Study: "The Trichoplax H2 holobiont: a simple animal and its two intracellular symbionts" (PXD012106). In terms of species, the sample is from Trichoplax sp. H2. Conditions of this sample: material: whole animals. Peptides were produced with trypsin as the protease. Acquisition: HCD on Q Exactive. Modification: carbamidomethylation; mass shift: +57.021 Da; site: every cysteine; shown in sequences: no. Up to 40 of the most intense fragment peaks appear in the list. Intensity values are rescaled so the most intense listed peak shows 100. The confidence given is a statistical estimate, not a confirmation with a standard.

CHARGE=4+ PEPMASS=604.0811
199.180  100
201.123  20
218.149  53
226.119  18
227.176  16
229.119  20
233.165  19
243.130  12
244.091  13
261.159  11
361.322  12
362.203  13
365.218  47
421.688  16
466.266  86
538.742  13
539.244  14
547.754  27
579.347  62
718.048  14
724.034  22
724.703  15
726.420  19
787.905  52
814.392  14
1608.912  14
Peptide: LLQSQDKFKELEDLFLTFAK (highly likely)
Modifications: none
Precursor error: +0.5 ppm
Bonds covered: 7 of 19
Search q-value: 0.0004
Protein: SH3 domain-containing protein (TRIADDRAFT_59818, B3S6I6)
Residues: 2025-2044
Precursor neutral mass: 2412.295 Da
Residues the ladder does not order: Q3-D13, A19-K20
Fragment matches: a2 at 199.180, y4 at 466.266, y5 at 579.347, y2 at 218.149, b13++ at 787.905, y3 at 365.218, internal-DL at 229.119, y2-NH3 at 201.123, y6 at 726.420, internal-LF-CO at 233.165, b2 at 227.176, internal-QD at 244.091, internal-LF at 261.159